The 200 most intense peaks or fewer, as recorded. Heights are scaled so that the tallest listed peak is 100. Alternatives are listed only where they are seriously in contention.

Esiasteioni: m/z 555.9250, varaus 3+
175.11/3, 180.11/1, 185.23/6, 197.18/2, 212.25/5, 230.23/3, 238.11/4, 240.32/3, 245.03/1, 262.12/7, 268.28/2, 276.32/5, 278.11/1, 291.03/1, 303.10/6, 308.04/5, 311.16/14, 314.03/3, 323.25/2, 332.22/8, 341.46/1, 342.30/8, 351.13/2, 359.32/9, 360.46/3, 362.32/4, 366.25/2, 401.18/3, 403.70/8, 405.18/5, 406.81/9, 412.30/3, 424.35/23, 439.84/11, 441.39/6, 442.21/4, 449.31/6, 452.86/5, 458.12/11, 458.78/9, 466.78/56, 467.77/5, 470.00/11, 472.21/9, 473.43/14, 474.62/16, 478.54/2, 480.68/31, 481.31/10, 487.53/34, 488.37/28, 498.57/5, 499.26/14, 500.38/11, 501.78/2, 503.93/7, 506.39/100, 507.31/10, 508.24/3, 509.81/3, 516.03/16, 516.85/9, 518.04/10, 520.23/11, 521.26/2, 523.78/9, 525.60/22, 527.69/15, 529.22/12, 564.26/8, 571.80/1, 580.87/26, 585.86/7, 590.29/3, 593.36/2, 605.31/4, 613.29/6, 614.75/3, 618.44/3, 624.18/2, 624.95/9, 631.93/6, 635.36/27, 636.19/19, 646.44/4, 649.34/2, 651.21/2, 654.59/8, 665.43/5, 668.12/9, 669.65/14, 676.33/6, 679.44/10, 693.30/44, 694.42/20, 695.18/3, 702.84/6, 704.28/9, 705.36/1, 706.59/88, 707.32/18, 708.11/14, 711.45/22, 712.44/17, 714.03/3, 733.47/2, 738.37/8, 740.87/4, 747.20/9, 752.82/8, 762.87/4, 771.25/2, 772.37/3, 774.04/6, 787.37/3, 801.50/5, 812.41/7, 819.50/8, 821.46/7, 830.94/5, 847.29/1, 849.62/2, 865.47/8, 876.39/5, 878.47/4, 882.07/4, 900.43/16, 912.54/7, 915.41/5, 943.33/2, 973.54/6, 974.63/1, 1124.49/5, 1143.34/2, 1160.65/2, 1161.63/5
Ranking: {"[+27.9949]-ESSSHHPGIAEFPSR": "medium", "ES[+27.9949]SSHHPGIAEFPSR": "very low"}
Localization is not certain.
Species: Homo sapiens | Observed mass: 1664.753 Da
Annotated peaks (first sequence):
  175.11 y1
  262.12 y2
  332.22 b3
  342.30 y3-NH3
  359.32 y3
  360.46 y3 iso1
  424.35 b8(2+)
  480.68 b9(2+)
  487.53 y9(2+)
  506.39 y4
  507.31 y4 iso1
  580.87 b11(2+)
  635.36 y5
  668.12 y12(2+)
  693.30 b6
  694.42 b6 iso1
  706.59 y6
  711.45 y13(2+)
  819.50 y7
  876.39 y8
  973.54 y9
  974.63 y9 iso1
  1160.65 b11

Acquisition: organism=Homo sapiens. The sample: material: blood plasma, immunodepleted of 14 abundant proteins. Proteins were cut into peptides with trypsin. MS2 spectra: CID, acquired on LTQ Orbitrap Elite. The fragment scans are low resolution (about ±0.5 m/z).